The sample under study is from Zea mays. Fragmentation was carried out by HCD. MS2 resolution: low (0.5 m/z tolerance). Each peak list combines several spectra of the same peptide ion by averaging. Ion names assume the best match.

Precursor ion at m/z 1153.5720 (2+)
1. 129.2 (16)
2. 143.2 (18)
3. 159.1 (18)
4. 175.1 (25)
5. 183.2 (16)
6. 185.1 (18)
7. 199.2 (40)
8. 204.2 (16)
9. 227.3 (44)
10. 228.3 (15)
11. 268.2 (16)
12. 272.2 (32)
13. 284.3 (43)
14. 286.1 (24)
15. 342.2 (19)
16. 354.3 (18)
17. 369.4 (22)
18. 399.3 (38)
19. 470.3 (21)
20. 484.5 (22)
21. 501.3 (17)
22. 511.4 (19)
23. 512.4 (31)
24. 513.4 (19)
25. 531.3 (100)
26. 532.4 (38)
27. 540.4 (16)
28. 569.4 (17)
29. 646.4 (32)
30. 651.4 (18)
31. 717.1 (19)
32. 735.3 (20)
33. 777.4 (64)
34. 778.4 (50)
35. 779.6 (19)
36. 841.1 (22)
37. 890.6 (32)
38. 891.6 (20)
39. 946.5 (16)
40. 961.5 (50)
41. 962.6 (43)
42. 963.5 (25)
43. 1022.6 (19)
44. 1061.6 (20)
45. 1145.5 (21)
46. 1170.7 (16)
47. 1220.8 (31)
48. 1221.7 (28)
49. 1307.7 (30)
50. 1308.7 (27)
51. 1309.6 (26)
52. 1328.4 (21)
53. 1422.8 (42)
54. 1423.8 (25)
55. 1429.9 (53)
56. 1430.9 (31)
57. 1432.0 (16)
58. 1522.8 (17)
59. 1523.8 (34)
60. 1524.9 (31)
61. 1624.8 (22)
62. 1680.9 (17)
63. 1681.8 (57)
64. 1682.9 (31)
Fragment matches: 175.1: y1 +R, 272.2: y2 +P, 531.3: y5 +GTT, 646.4: y6 +D, 777.4: y7 +M, 890.6: y8 +I, 961.5: y9 +A, 1220.8: y11 +C(+57.02)V, 1307.7: y12 +S, 1422.8: y13 +N(+0.98), 1523.8: y14 +T, 1624.8: y15 +T, 1681.8: y16 +G, 227.3: b2 +II, 284.3: b3 +G, 512.4: b5 +ID, 946.5: y18-H2O++, 199.2: a2, 369.4: a4, 484.5: a5, 532.4: y5 M+1, 891.6: y8 M+1, 1221.7: y11 M+1, 1308.7: y12 M+1, 1423.8: y13 M+1, 1524.9: y14 M+1, 1682.9: y16 M+1
Proposed sequence: IIGIDLGTTN(+0.98)SC(+57.02)VAIMDGTTPR, probability 0.99
Formula: C96H164N26O35S2
Calculated mass: 2305.1294 Da
Explained intensity: 54%
Backbone bonds with an ion: 16 of 21